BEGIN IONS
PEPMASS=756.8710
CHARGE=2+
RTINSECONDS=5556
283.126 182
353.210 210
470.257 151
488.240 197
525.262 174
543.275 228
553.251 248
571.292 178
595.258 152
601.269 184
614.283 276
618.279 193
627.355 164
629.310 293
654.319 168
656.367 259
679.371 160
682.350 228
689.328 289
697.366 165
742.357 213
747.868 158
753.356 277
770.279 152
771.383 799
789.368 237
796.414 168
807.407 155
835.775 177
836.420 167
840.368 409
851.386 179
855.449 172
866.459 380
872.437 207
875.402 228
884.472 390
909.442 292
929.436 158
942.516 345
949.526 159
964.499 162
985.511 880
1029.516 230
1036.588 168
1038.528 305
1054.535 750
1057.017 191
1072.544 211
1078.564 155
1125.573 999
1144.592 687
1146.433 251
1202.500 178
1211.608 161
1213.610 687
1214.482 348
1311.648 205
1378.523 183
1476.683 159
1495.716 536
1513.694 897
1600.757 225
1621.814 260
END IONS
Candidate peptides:
* LGISGDIDLTSASYT 99%
Mods: none
Error: -5.3 ppm
Share of listed intensity explained: 32%
Protein: Galectin-3 (LGALS3, P17931)
Protein positions: 234-248
Measured neutral mass: 1511.727 Da
Residues the ladder does not order: L1-D6, A12-S13, Y14-T15
Identified fragments: [(283.126, "y2"), (353.210, "b4-H2O"), (525.262, "b6-H2O"), (543.275, "b6"), (656.367, "b7"), (742.357, "y7"), (747.868, "parent-H2O++"), (771.383, "b8"), (866.459, "b9-H2O"), (884.472, "b9"), (985.511, "b10"), (1054.535, "b11-H2O"), (1072.544, "b11"), (1125.573, "b12-H2O")]

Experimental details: The sample was taken from Homo sapiens. Sample conditions: material: esophageal biopsy. Cleavage enzyme: trypsin. Mass spectrometer: timsTOF Pro 2.